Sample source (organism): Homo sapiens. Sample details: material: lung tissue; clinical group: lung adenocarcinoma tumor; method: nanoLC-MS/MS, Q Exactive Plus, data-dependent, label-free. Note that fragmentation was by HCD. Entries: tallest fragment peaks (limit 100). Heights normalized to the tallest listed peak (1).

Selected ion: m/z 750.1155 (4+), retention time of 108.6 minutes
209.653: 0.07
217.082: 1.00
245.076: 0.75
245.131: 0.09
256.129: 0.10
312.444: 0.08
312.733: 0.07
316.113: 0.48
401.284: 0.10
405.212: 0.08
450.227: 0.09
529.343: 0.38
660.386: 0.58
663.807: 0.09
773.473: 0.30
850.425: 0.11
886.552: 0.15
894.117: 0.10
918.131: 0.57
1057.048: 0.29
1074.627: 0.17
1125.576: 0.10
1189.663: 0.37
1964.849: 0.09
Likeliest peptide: DEAIAELDTLN[Deamidated]EDSYKDSTLIMQLLR [leaning]; else DEAIAELDTLNEDSYKDSTLIMQLLR as its M+1 isotope [doubtful]
Protein match: 14-3-3 protein theta (YWHAQ, P27348) | Protein's organism: Homo sapiens
Fragment annotation (top candidate):
mz,ion
217.082,a2
245.076,b2
245.131,internal-IM
316.113,b3
401.284,y3
529.343,y4
660.386,y5
773.473,y6
886.552,y7
1074.627,y9
1189.663,y10